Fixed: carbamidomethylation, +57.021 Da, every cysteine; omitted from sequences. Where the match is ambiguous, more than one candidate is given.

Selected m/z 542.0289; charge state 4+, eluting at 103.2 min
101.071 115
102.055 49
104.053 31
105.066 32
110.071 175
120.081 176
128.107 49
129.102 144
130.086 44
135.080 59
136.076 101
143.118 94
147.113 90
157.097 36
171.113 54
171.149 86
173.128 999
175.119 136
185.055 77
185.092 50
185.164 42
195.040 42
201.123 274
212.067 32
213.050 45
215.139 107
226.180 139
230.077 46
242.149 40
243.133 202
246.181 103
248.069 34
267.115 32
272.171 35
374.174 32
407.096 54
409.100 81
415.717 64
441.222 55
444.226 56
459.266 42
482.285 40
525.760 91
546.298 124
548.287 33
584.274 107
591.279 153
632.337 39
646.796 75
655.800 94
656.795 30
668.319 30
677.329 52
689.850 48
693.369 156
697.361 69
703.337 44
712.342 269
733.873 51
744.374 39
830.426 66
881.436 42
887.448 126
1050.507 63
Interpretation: [Carbamyl]-EQLKTVLEMYGHFSGINR
Certainty: 0.99
Modifications: carbamylation on the N-terminus; Elemental formula: C95H149N27O29S; Neutral mass: 2164.086 Da; Order not fixed by the main ion series: E1-V6, G15-N17
Annotated peaks: imm. Q 101.071, imm. E 102.055, imm. M 104.053, imm. H 110.071, imm. F 120.081, imm. Y 136.076, y1 175.119, internal-LEM 374.174, y7^2 415.717, y8^2 444.226, y4 459.266, y9^2 525.760, y5 546.298, y10^2 591.279, y11-H2O^2 646.796, y11^2 655.800, y6 693.369, y12-H2O^2 703.337, y12^2 712.342, y7 830.426, y8 887.448, y9 1050.507

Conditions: The sample was taken from Homo sapiens. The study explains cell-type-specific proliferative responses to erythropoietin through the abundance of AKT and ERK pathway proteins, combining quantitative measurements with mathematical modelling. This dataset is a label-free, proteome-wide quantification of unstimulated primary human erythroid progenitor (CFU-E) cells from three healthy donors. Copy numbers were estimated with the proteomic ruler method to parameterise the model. Sample conditions: strain: primary erythroid progenitor (CFU-E) cells; material: whole cell lysate; clinical group: healthy donor; treatment: unstimulated, growth factor deprived; method: label-free LC-MS/MS, Q Exactive. Fragmentation by HCD.